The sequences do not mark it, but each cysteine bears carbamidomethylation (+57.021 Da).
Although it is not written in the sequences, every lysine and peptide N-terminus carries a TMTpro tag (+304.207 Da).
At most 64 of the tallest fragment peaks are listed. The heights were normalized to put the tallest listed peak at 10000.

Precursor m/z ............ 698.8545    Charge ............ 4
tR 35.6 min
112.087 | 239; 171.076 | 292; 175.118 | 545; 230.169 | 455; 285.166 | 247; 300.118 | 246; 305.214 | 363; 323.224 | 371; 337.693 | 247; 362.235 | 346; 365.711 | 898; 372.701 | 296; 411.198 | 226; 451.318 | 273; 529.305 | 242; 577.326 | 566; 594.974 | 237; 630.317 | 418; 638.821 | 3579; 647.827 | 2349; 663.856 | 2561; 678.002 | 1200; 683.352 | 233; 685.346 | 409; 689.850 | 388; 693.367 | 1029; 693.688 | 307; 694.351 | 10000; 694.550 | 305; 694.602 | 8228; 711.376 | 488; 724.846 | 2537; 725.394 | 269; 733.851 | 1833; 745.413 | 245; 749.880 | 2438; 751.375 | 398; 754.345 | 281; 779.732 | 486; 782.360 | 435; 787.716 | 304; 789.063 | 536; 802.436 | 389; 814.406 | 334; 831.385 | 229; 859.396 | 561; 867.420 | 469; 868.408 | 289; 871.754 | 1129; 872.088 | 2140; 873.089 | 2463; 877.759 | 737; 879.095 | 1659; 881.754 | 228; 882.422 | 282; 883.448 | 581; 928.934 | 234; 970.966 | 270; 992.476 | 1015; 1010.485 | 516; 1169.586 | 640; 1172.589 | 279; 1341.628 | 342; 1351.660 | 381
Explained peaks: 112.087 (imm(R-NH3)) | 175.118 (y1) | 285.166 (internal AGR) | 305.214 (cleaved tag) | 362.235 (b1) | 529.305 (b9++) | 577.326 (b4) | 594.974 (b17+++) | 663.856 (b12++) | 694.351 (parent-H2O++++) | 694.602 (parent-NH3++++) | 745.413 (b6) | 749.880 (b14++) | 802.436 (b7) | 831.385 (y17-NH3++) | 868.408 (y18++) | 883.448 (b17-NH3++)
Rank 1: GASGPAGVRGPN(+0.98)GDAGRPGEPGLMGPR
How sure: 65%

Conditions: organism=Homo sapiens. The enzyme used for digestion was trypsin. MS2 spectra: HCD, acquired on Orbitrap Exploris 480.